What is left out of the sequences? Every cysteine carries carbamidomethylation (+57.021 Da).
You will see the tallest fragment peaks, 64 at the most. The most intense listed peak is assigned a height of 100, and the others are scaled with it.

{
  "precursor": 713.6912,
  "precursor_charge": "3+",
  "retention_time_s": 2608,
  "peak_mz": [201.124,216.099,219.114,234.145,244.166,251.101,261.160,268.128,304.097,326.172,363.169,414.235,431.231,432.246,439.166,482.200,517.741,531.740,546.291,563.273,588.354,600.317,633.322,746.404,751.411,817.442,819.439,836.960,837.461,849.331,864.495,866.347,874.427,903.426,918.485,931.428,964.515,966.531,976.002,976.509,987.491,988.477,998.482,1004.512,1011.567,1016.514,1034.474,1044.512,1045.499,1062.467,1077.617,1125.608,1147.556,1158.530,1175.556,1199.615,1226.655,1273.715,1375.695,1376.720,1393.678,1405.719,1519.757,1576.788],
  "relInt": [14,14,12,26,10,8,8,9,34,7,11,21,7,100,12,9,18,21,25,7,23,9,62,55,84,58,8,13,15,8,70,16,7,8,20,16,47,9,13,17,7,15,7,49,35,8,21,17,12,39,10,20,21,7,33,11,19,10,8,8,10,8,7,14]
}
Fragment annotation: 234.145 is y2; 432.246 is y4; 546.291 is y5; 633.322 is y6; 746.404 is y7; 817.442 is y8; 964.515 is y9; 1273.715 is y12; 836.960 is y15++; 918.485 is y16++; 976.002 is y17++; 1004.512 is y18++; 304.097 is b3; 866.347 is b7; 482.200 is b8++; 1062.467 is b9; 531.740 is b9++; 1175.556 is b10; 1393.678 is b12; 414.235 is y4-H2O; 849.331 is b7-NH3; 1158.530 is b10-NH3; 988.477 is b18-NH3++; 1034.474 is a9; 1147.556 is a10; 219.114 is FA internal; 261.160 is IF internal; 837.461 is y15++ isotope; 976.509 is y17++ isotope
Rank 1: MGDYNERPVIFALSNPTSK (99%)
Molecular formula: C94H147N25O30S | Monoisotopic mass: 2138.0466 Da | Precursor error: +2.4 ppm | Share of listed intensity explained: 59% | Backbone bonds with an ion: 14 of 18 | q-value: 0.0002 | Protein: Malic enzyme (LOC113518815, A0A6J1WUN0) | Location: 471-489 | Taxon: Galleria mellonella | Precursor neutral mass: 2138.052 Da
Likely also present: VTTNFIYSNVIR [z=2] - 201.124 is b2; 751.411 is y6; 864.495 is y7; 1011.567 is y8; 1125.608 is y9; 1226.655 is y10

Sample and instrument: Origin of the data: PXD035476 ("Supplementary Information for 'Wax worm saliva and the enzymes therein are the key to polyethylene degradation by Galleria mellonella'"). Species: Galleria mellonella. The proteins had been digested by trypsin. Spectra from Q Exactive HF.